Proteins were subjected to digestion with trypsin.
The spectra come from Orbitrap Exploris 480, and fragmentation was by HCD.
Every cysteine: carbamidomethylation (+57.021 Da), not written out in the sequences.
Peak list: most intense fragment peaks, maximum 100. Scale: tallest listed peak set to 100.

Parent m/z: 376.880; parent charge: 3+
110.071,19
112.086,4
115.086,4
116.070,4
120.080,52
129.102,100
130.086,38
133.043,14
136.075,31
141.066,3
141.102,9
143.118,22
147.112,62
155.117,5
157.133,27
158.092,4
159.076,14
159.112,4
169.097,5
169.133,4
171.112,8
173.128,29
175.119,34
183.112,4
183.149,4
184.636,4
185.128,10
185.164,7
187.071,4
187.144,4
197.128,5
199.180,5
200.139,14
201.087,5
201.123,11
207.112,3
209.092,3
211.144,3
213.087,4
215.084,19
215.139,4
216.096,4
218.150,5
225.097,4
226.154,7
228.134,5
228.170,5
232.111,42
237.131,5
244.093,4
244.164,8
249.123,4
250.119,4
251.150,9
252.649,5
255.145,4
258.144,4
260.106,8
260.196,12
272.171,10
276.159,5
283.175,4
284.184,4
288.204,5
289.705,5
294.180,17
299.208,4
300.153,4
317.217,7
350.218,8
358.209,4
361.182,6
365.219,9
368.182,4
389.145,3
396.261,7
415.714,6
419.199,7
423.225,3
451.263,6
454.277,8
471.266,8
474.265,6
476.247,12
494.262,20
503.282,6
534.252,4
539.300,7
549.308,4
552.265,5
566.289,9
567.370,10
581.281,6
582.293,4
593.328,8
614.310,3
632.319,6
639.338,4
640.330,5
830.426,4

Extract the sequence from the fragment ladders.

The uncharged mass of the precursor at m/z 376.880 (3+) is 1127.618 Da.

From the C-terminus, the y series, with water plus one proton (19.018) as its origin:
y1 147.112: +128.094 = K
y2 260.196: +113.084 = L/I
y4 503.282: +243.086 = a gap that could be D + Q, or E + N, or G + W
y5 632.319: +129.037 = E
y7 830.426: +198.107 = a gap that could be P + T
MH+ exceeds the last y ion by 298.20, corresponding to a stretch that the mass alone does not identify

In the b series, reading runs from the N-terminus and begins at a proton (1.007):
b2 228.170: +227.163 = a gap that could be K + V
b3 299.208: +71.038 = A
b4 396.261: +97.053 = P

Across the two ladders, b 396.261 to the complement of y 632.319: 101.05 = T

The steps fix (227.163 Da)APTE(243.086 Da)LK, where a mass stands for residues that they leave open. Any L could be I.

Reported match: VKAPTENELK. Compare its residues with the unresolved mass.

227.163 = VK (calculated 227.163)
243.086 = NE (calculated 243.086)
The peptide's calculated mass is 1127.619 Da.

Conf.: 0.99
Peak identities:
  129.102 y1-18
  147.112 y1
  130.086 y1-17
  260.196 y2
  141.102 b3-18(2+)
  396.261 b4
  503.282 y4
  415.714 y7(2+)
  632.319 y5
  228.170 b2
  830.426 y7
  299.208 b3
  614.310 y5-18
  211.144 b2-17